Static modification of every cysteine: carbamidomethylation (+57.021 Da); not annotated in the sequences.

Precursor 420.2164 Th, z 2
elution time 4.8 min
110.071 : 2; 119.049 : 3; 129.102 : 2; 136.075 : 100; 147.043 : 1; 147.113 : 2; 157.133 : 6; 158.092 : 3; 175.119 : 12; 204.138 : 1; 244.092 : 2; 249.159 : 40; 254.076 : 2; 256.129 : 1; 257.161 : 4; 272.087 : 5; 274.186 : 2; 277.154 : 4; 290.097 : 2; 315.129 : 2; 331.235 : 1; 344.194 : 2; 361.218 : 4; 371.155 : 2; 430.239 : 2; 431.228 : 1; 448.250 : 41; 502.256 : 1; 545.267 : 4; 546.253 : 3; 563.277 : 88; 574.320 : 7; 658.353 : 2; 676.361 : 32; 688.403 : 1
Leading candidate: YLDSSVR 99%
PTMs: none
Backbone bonds with an ion: 6 of 6
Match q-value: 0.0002
Precursor neutral mass: 838.418 Da
Residues the ladder does not order: none
Peak annotations:
110.071 : 2 [?]; 119.049 : 3 [?]; 129.102 : 2 [?]; 136.075 : 100 [immonium Y]; 147.043 : 1 [?]; 147.113 : 2 [?]; 157.133 : 6 [?]; 158.092 : 3 [y1-NH3]; 175.119 : 12 [y1]; 204.138 : 1 [?]; 244.092 : 2 [?]; 249.159 : 40 [a2]; 254.076 : 2 [?]; 256.129 : 1 [?]; 257.161 : 4 [y2-NH3]; 272.087 : 5 [int. DSS-H2O]; 274.186 : 2 [y2]; 277.154 : 4 [b2]; 290.097 : 2 [int. DSS]; 315.129 : 2 [?]; 331.235 : 1 [?]; 344.194 : 2 [y3-NH3]; 361.218 : 4 [y3]; 371.155 : 2 [?]; 430.239 : 2 [y4-H2O]; 431.228 : 1 [y4-NH3]; 448.250 : 41 [y4]; 502.256 : 1 [?]; 545.267 : 4 [y5-H2O]; 546.253 : 3 [y5-NH3]; 563.277 : 88 [y5]; 574.320 : 7 [?]; 658.353 : 2 [y6-H2O]; 676.361 : 32 [y6]; 688.403 : 1 [?]

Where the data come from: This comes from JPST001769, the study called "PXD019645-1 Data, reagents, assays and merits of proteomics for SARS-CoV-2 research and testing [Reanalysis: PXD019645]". Peptides were generated by digestion with trypsin. The mass spectrometer used for acquisition was Orbitrap Fusion Lumos.